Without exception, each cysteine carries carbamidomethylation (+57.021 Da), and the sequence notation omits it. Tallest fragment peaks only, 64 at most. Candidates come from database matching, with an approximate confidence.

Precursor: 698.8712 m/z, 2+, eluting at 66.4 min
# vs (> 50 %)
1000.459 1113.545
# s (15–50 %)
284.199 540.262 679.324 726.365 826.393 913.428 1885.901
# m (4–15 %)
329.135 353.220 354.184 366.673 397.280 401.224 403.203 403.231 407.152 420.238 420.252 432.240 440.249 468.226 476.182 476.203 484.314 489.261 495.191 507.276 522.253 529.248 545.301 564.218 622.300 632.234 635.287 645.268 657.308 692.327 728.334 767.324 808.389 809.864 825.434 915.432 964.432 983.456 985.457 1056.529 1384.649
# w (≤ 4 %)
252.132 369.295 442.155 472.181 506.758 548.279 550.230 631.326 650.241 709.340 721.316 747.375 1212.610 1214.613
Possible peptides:
#1 ALVISSFGDSSVSK [very high]
PTMs: none
Chemical formula: C61H101N15O22
Calculated mass: 1395.7246 Da
Precursor mass error: +2.4 ppm
Intensity explained: 50%
Bond coverage: 9 of 13
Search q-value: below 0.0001
Protein: Initiation-specific alpha-1,6-mannosyltransferase (och1, Q9UTR6)
Taxon: Schizosaccharomyces pombe
Residues the ladder does not order: A1-L2, S11-K14
Ions assigned: b3+ at 284.199, b4+ at 397.280, y4+ at 420.252, b5+ at 484.314, y5-H2O+ at 489.261, y5+ at 507.276, y6+ at 622.300, y7+ at 679.324, y8-H2O+ at 808.389, y8+ at 826.393, y9+ at 913.428, y10+ at 1000.459, y11+ at 1113.545, y12+ at 1212.610

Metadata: The sample analysed here came from Schizosaccharomyces pombe 927. The study identifies translational activators (Cbp7, Cbp8) and partners controlling Cytb and Cox1 synthesis in fission yeast mitochondria. cMyc-tagged Cbp7, Mrh5 and Ppr4 were immunoprecipitated from mitochondrial extracts, with an untagged wild type as control, and co-purifying proteins were identified by LC-MS/MS. Recorded for this sample: material: mitochondria; extract: anti-cMyc immunoprecipitate. enzyme=trypsin. Mass spectrometer used: timsTOF Pro.